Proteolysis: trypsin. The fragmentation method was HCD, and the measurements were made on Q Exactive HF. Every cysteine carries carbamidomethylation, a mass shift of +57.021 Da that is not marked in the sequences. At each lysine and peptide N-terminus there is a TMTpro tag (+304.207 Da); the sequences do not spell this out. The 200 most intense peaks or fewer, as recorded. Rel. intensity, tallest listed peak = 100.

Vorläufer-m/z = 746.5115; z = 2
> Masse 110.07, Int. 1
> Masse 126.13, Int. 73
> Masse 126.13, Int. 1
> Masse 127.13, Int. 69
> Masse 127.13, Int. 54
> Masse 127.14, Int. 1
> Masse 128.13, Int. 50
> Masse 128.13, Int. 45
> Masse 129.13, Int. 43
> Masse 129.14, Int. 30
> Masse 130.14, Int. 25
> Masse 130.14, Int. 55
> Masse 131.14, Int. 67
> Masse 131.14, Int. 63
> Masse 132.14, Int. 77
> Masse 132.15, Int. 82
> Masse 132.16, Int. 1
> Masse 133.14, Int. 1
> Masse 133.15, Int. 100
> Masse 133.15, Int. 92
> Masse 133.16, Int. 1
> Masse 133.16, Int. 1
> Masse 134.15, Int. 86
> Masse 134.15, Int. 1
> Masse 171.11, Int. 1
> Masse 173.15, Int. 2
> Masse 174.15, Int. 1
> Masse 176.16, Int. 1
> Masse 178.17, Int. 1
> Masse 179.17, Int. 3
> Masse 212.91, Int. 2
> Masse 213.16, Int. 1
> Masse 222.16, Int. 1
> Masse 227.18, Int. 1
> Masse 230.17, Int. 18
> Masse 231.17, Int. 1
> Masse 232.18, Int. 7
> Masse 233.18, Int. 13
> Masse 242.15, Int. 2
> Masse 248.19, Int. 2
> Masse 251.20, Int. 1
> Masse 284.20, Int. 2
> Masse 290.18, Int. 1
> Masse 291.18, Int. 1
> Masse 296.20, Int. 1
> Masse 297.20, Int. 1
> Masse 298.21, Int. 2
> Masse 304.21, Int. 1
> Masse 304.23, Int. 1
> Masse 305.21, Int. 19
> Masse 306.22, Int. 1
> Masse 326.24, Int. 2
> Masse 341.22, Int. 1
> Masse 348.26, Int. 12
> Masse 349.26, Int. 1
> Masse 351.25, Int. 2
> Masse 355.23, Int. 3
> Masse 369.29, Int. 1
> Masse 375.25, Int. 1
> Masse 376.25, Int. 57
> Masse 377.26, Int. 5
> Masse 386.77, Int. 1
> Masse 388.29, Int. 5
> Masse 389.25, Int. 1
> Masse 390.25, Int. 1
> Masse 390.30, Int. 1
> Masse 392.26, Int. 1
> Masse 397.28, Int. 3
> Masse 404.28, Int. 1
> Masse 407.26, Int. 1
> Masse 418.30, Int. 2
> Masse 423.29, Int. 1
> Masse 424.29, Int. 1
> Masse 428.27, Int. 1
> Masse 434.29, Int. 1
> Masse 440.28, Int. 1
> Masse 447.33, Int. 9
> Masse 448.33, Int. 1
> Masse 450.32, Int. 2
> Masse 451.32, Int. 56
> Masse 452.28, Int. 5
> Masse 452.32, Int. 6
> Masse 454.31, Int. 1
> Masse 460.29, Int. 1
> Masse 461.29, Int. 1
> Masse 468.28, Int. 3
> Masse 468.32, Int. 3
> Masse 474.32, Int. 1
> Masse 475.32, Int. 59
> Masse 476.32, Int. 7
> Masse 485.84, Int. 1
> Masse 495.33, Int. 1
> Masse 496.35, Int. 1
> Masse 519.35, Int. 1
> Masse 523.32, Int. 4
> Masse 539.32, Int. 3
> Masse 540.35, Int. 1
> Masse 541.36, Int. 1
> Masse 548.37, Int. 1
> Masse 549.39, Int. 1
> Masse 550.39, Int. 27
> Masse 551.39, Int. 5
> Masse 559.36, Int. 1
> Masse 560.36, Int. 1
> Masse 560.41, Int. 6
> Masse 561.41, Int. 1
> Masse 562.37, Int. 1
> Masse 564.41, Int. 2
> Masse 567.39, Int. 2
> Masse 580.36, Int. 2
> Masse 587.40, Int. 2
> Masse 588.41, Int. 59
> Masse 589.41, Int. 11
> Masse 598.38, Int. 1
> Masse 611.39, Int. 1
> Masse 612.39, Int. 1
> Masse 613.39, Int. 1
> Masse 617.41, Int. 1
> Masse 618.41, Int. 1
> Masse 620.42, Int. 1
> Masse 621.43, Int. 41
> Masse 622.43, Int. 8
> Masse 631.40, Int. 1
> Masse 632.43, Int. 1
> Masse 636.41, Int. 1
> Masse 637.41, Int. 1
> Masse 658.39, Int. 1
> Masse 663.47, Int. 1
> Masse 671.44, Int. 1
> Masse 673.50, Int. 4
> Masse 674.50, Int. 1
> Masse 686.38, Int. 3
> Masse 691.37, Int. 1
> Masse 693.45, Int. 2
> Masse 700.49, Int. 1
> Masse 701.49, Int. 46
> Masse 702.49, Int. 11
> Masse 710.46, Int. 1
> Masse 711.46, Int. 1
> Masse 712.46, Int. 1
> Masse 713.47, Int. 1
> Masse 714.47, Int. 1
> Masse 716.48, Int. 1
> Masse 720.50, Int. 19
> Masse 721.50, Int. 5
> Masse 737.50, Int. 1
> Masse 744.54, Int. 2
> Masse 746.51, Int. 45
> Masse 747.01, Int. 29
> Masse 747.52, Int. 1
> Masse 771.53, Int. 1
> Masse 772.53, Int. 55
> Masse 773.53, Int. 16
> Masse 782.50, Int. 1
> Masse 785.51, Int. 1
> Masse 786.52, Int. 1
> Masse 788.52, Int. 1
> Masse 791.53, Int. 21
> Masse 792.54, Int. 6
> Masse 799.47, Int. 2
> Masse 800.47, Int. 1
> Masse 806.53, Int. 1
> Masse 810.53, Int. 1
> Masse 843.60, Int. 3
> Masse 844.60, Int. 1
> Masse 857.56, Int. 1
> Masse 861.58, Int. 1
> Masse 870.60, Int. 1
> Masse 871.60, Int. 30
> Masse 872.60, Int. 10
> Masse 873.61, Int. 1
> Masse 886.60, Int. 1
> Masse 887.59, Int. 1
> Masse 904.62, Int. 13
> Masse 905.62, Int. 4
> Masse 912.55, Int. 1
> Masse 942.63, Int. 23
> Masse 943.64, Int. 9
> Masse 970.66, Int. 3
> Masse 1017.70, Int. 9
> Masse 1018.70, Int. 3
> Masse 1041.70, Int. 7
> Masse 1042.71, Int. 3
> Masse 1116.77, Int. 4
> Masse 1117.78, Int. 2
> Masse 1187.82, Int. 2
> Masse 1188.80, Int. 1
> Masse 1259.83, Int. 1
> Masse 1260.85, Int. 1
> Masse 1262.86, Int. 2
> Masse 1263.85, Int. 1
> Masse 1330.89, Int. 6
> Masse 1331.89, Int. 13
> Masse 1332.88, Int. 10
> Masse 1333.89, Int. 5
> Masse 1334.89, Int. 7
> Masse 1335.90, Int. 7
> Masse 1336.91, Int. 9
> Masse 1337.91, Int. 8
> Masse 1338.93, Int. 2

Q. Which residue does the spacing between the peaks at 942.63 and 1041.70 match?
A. The separation is 99.07, consistent with valine (V) at residue mass 99.07.

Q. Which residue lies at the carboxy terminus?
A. Lysine, i.e. K.

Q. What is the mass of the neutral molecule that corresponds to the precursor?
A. 1491.008 Da [(m/z − 1.00728) × 2].

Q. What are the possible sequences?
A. AVLLAVAVK 99%

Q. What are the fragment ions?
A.
mz,ion
451.32,y1
550.39,y2
621.43,y3
720.50,y4
791.53,y5
904.62,y6
1017.70,y7
1116.77,y8
376.25,b1
475.32,b2
588.41,b3
701.49,b4
772.53,b5
871.60,b6
942.63,b7
1041.70,b8
434.29,y1-NH3
887.59,y6-NH3
348.26,a1
447.33,a2
560.41,a3
673.50,a4
843.60,a6
737.50,prec-H2O^2
746.51,prec^2
171.11,internal-AV
213.16,internal-VL
227.18,internal-LL
242.15,internal-AVA
284.20,internal-LAV
298.21,internal-LLA
326.24,internal-VLL
341.22,internal-AVAV
355.23,internal-LAVA
397.28,internal-VLLA
305.21,tag ion
126.13,tag reporter
126.13,tag reporter
127.13,tag reporter
127.13,tag reporter
127.14,tag reporter
128.13,tag reporter
128.13,tag reporter
129.13,tag reporter
129.14,tag reporter
130.14,tag reporter
130.14,tag reporter
131.14,tag reporter
131.14,tag reporter
132.14,tag reporter
132.15,tag reporter
133.14,tag reporter
133.15,tag reporter
133.15,tag reporter
133.16,tag reporter
134.15,tag reporter
134.15,tag reporter
306.22,tag ion isotope
349.26,a1 isotope
377.26,b1 isotope
448.33,a2 isotope
452.32,y1 isotope
476.32,b2 isotope
551.39,y2 isotope
561.41,a3 isotope
589.41,b3 isotope
622.43,y3 isotope
674.50,a4 isotope
702.49,b4 isotope
721.50,y4 isotope
747.01,prec^2 isotope
747.52,prec^2 2nd isotope
773.53,b5 isotope
792.54,y5 isotope
844.60,a6 isotope
872.60,b6 isotope
873.61,b6 2nd isotope
905.62,y6 isotope
943.64,b7 isotope
1018.70,y7 isotope
1042.71,b8 isotope
1117.78,y8 isotope

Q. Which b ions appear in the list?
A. b1, b2, b3, b4, b5, b6, b7 and b8.

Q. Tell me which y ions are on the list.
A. y1, y2, y3, y4, y5, y6, y7 and y8.

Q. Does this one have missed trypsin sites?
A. None.

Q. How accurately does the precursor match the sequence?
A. Computed m/z 746.5095, giving +2.6 ppm error.